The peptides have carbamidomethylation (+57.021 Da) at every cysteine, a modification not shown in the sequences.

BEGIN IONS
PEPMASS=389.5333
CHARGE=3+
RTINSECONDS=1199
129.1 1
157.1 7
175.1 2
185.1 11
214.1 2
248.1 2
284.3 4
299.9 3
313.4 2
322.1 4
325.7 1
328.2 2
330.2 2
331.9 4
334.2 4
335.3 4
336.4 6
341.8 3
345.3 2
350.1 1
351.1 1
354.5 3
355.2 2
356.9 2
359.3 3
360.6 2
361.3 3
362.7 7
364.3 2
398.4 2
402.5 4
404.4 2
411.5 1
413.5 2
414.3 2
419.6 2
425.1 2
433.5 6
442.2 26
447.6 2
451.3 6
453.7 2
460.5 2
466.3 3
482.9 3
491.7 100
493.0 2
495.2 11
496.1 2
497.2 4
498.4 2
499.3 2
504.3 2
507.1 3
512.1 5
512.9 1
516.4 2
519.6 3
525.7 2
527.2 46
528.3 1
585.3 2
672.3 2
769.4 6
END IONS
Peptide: IAVNPSSHGER, 0.99
PTMs: none; Calculated monoisotopic mass: 1165.5840 Da; Mass error: -5.1 ppm; Matched intensity: 58%; Backbone bonds with an ion: 7 of 10; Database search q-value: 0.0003; Protein match: Disks large homolog 5 (Dlg5, E9Q9R9); Taxon: Mus musculus; Order not fixed by the main ion series: S7-H8, G9-R11
Interpreted peaks:
  491.7 y9++
  527.2 y10++
  442.2 y8++
  495.2 b5
  185.1 b2
  769.4 y7
  361.3 y3
  585.3 y5
  496.1 b5 M+1

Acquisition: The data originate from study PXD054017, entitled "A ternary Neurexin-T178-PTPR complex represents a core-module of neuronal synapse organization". The study's record names Mus musculus and Rattus norvegicus. The sample: material: brain membrane fraction; treatment: affinity purification with anti-NRX1A; method: Orbitrap Elite, CID top10. Proteolysis: trypsin. Fragmented using CID. Low-resolution MS/MS; allow 0.5 m/z on fragment masses.